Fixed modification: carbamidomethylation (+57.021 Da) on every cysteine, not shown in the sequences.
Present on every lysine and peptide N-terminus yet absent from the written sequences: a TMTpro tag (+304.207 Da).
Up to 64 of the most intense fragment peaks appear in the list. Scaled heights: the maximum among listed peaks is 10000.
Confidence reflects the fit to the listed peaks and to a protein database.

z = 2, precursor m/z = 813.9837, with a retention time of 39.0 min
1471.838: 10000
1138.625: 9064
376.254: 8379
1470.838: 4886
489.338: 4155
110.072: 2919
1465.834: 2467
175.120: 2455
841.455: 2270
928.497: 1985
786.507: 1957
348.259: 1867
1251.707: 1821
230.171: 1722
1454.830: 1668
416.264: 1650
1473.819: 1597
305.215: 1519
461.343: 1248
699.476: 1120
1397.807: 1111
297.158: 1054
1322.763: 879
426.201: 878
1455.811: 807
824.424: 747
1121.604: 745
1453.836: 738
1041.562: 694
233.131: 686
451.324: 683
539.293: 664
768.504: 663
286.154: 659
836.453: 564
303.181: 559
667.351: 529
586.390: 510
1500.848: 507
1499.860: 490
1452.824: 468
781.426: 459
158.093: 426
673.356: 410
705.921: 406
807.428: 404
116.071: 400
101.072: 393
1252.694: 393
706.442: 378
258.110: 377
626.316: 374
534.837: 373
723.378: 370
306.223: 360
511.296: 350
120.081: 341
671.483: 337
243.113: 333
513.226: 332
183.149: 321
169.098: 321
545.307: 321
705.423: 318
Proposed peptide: ALPLSPAQELQR
Confidence: almost certain
Alternative assignments: nothing close
Formula: C66[13C]7H124N18[15N]2O21
Theoretical neutral mass: 1625.9425 Da
Precursor mass error: +6.3 ppm
Matched intensity: 55%
Bonds covered: 9 of 11
Observed mass: 1625.953 Da
Ion assignments:
101.072: immonium Q
158.093: y1-17
169.098: int PA
175.120: y1
258.110: int QE
286.154: y2-17
297.158: int PAQ
303.181: y2
305.215: intact tag
348.259: a1
376.254: b1
416.264: y3
426.201: int PAQE
461.343: a2
489.338: b2
545.307: y4
586.390: b3
671.483: a4
699.476: b4
768.504: b5-18
786.507: b5
824.424: y7-17
841.455: y7
928.497: y8
1041.562: y9
1121.604: y10-17
1138.625: y10
1251.707: y11

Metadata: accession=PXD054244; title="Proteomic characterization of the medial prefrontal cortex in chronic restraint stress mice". The sample was prepared from Mus musculus. Sample details: material: medial prefrontal cortex. Cleavage enzyme: trypsin. Acquisition instrument: Orbitrap Fusion Lumos.